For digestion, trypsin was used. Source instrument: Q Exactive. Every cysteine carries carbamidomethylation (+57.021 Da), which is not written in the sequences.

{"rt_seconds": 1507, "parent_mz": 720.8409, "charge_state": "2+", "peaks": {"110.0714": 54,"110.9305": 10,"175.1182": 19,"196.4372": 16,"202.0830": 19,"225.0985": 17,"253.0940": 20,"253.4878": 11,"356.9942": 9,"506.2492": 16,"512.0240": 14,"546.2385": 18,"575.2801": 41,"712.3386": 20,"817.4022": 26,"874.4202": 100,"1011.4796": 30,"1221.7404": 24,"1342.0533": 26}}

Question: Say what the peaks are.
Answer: y_1 = 175.1182, y_5 = 575.2801, y_7 = 817.4022, y_8 = 874.4202, y_9 = 1011.4796, y_9++ = 506.2492, b_2 = 202.0830, prec-NH3++ = 712.3386, int. DH-CO = 225.0985, int. DH = 253.0940, Imm-H = 110.0714

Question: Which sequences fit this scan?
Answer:
1) NSLDHGIESPSER (99%)

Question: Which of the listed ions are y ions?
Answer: y1, y5, y7, y8 and y9.

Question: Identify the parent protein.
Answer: Chemotaxis protein CheA (cheA, S5ZLZ8, Treponema pedis), residues 525 to 537.